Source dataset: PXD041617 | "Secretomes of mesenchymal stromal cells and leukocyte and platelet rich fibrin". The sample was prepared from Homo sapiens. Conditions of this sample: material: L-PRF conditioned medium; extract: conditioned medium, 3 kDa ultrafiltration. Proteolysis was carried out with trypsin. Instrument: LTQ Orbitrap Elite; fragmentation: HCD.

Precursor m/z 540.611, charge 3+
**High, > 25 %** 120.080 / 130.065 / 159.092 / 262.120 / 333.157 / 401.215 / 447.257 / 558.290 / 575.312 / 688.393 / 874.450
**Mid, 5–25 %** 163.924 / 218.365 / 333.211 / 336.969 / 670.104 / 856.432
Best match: FNALGGWGELQNSVK (99%)
Mods: none
Explained intensity: 74%
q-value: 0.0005
Source protein: Leukotriene A-4 hydrolase (LTA4H, P09960)
Protein positions: 341-355
Taxon: Homo sapiens
Peak annotations: 159.09 -> immonium W, 120.08 -> immonium F, 688.39 -> y6, 575.31 -> y5, 333.16 -> b3, 558.29 -> y5-NH3, 874.45 -> y8, 262.12 -> b2, 447.26 -> y4, 333.21 -> y3